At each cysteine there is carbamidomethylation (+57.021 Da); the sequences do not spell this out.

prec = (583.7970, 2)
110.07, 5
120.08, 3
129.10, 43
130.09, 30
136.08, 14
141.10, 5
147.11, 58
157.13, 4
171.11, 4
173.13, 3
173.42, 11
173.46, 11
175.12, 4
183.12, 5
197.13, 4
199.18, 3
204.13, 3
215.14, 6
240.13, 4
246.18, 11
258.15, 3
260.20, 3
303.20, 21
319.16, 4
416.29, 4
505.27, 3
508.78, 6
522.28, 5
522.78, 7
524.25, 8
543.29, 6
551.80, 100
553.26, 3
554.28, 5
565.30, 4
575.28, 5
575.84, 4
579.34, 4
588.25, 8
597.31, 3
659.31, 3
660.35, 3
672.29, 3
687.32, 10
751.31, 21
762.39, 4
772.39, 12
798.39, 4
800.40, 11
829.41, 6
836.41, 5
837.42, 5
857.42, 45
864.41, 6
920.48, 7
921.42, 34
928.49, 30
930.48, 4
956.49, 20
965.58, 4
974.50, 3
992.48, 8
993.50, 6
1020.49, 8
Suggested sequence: (+26)-RM(ox)EEYLGVK
Chance of being right: 75%
Other candidates: none found
Peak labels: 147.11 = y1, 246.18 = y2, 303.20 = y3, 416.29 = y4, 579.34 = y5, 183.12 = b1, 588.25 = b4, 751.31 = b5, 864.41 = b6, 921.42 = b7, 1020.49 = b8, 129.10 = y1-H2O, 130.09 = y1-NH3, 524.25 = b4-CH4SO, 800.40 = b6-CH4SO, 857.42 = b7-CH4SO, 956.49 = b8-CH4SO, 551.80 = precursor-CH4SO++, 575.28 = precursor-NH3++, 136.08 = imm. Y

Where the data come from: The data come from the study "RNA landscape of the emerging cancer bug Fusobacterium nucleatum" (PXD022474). Source species: Fusobacterium nucleatum subsp. nucleatum ATCC 23726. Sample conditions: strain: ATCC 23726. Protease used: trypsin. The fragmentation method was HCD, and the measurements were made on Orbitrap Fusion.